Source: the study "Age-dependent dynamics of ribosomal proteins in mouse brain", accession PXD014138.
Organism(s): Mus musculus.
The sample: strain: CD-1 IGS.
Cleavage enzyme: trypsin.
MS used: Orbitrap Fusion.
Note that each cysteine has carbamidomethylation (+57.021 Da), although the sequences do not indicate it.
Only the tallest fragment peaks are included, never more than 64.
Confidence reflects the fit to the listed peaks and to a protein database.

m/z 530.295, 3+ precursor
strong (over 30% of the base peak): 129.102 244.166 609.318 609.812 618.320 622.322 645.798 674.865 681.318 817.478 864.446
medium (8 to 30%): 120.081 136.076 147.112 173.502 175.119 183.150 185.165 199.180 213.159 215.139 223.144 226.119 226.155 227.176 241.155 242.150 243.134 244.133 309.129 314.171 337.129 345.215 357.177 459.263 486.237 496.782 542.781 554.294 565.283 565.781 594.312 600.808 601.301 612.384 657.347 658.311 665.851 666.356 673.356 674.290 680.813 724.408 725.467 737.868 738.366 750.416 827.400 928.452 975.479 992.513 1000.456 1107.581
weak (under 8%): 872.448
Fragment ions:
- 147.11: y1
- 244.17: y2
- 345.22: y3
- 459.26: y4
- 622.32: y5
- 750.42: y6
- 864.45: y7
- 496.78: y8^2
- 1107.58: y9
- 554.29: y9^2
- 618.32: y10^2
- 674.87: y11^2
- 724.41: y12^2
- 241.16: b2
- 673.36: b11^2
- 129.10: y1-H2O
- 226.16: y2-H2O
- 609.32: y10-H2O^2
- 609.81: y10-NH3^2
- 665.85: y11-H2O^2
- 666.36: y11-NH3^2
- 223.14: b2-H2O
- 213.16: a2
- 242.15: internal IQ
- 357.18: internal IQD
- 136.08: immonium Y
Sequences that fit:
1) [Formyl]-LVIQDKNKYNTPK [80%]